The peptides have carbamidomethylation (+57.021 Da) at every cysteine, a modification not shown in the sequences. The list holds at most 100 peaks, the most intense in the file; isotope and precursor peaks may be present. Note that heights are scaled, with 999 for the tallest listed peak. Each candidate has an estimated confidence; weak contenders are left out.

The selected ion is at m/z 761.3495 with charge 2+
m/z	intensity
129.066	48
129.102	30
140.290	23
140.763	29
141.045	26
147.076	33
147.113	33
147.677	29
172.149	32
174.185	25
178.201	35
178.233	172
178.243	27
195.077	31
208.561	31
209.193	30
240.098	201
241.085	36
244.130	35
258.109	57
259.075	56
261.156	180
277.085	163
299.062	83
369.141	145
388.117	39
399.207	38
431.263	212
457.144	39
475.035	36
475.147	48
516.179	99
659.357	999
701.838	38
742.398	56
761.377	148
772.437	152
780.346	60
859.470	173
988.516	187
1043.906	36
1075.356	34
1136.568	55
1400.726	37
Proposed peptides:
1. EQEM(ox)ESLPMGLNK, very high, 99%
Theoretical neutral mass: 1520.6851 Da
Mass error: -0.4 ppm
Share of listed intensity explained: 69%
Precursor neutral mass: 1520.684 Da
Stretches of unproven order: E1-Q2, E3-M4, P8-M9, G10-L11
Fragment assignments:
129.102 y1-H2O
147.113 y1
240.098 b2-H2O
241.085 b2-NH3
244.130 y2-NH3
258.109 b2
259.075 EM(ox)-H2O internal
261.156 y2
277.085 EM(ox) internal
369.141 b3-H2O
399.207 LPMG internal
431.263 y4
516.179 b4-H2O
659.357 y6
772.437 y7
859.470 y8
988.516 y9

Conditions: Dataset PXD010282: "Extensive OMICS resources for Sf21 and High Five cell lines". The study's record names Spodoptera frugiperda and Trichoplusia ni. Sample details: strain: High Five; material: cells; extract: tryptic peptides, high pH reversed-phase prefractionated; method: MaxQuant Andromeda peak list, HCD FTMS. The peptides come from proteins digested with trypsin. Charge deconvolution was applied to those fragments whose charge was readable.